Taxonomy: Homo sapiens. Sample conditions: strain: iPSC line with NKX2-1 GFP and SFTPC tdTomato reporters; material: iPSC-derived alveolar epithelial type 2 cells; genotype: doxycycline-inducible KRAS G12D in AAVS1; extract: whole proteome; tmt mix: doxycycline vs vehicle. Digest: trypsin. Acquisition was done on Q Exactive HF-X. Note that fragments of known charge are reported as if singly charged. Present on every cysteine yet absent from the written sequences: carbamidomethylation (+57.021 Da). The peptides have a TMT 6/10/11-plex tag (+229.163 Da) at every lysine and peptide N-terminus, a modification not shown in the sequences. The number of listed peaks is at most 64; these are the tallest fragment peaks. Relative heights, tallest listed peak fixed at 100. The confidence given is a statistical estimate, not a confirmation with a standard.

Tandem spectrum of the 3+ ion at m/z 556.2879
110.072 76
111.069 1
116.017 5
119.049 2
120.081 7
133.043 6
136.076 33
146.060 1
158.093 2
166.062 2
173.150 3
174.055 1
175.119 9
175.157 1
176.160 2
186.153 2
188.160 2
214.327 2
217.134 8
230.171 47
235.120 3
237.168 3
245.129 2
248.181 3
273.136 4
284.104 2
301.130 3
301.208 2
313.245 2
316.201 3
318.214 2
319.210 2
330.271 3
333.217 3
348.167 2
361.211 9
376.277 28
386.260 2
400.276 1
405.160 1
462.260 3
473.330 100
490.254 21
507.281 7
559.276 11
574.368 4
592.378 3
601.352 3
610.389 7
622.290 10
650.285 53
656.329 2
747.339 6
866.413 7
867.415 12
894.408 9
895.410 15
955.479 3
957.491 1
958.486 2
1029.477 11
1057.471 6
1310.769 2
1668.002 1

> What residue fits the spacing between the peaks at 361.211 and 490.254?
The two peaks differ by 129.043; this matches glutamate (E), residue mass 129.043.

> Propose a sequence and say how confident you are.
{"MECPFYHPK": 0.99}

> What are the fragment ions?
- 376.277: y1
- 473.330: y2
- 237.168: y2 2+
- 610.389: y3
- 361.211: b1
- 490.254: b2
- 650.285: b3
- 747.339: b4
- 894.408: b5
- 1057.471: b6
- 592.378: y3-H2O
- 333.217: a1
- 462.260: a2
- 622.290: a3
- 866.413: a5
- 1029.477: a6
- 217.134: int. PF-CO
- 235.120: int. HP
- 245.129: int. PF
- 273.136: int. YH-CO
- 301.130: int. YH
- 405.160: int. CPF
- 110.072: imm H
- 120.081: imm F
- 133.043: imm C(cam)
- 136.076: imm Y
- 230.171: cleaved tag

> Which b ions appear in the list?
b1, b2, b3, b4, b5 and b6.

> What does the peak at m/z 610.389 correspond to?
m/z 610.389, ion y3, the last 3 residues (HPK), charge 1+.

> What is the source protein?
Zinc finger CCCH domain-containing protein 14 (ZC3H14, Q6PJT7), residues 691 to 699.